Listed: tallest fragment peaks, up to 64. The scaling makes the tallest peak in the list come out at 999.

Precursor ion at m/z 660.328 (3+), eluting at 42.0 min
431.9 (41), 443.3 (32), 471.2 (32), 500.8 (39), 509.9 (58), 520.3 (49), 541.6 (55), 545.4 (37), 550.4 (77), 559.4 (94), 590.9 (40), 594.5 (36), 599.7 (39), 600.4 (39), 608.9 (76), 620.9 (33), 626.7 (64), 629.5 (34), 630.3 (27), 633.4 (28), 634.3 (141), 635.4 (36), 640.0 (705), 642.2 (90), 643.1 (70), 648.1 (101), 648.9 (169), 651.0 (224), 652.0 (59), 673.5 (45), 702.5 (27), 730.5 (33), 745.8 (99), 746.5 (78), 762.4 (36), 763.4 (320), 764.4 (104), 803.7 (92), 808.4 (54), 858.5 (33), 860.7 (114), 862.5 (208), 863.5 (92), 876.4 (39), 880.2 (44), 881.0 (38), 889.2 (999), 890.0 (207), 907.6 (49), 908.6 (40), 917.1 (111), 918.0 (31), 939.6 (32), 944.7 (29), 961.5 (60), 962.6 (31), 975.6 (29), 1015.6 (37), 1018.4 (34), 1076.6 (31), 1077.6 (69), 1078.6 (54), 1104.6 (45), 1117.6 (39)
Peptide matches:
1) TTGNDSAGKADVVENPYLK (confidence 99%)
Mods: none; Bonds covered: 12 of 18; Observed mass: 1977.962 Da; Order not fixed by the main ion series: G3-N4, A7-A10, P16-L18
Fragment matches: 520.3 is y4+, 559.4 is b12++, 634.3 is y5+, 635.4 is y5+ isotope, 702.5 is y13++, 745.8 is y14++, 763.4 is y6+, 764.4 is y6+ isotope, 803.7 is y15++, 860.7 is y16++ or b17++, 862.5 is y7+, 863.5 is y7+ isotope, 889.2 is y17++, 917.1 is b18++, 939.6 is y18++, 961.5 is y8+, 962.6 is y8+ isotope, 1018.4 is b11+, 1076.6 is y9+, 1117.6 is b12+

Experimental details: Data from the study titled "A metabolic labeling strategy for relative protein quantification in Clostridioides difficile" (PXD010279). The origin of the sample is Clostridioides difficile 630. The study establishes 15N metabolic labeling for relative protein quantification in Clostridioides difficile 630Δerm. Cytosolic proteomes of cells grown in complex medium (BHI) and two minimal media (CDMM, CDCM), harvested in late exponential and early stationary phase in biological triplicates, were spiked with a 15N-labelled heavy standard and compared with label-free quantification (NSAF, LFQ). Cytosolic protein from sonicated cells, 14N sample mixed 1:1 with 15N heavy standard, SDS-PAGE with 10 gel slices, in-gel trypsin digestion, iRT peptides; nanoLC C18 80 min gradient, LTQ Orbitrap Velos Pro, top-20 DDA. Recorded for this sample: strain: 630Δerm; material: cells; extract: cytosolic protein fraction; medium: brain heart infusion (BHI) complex medium; time: late exponential phase; internal standard: 15N-labelled cells grown on 15N-CDCM. The protease here was trypsin. Mass spectrometer LTQ Orbitrap Velos, fragmentation CID. Low-resolution MS/MS; allow 0.5 m/z on fragment masses.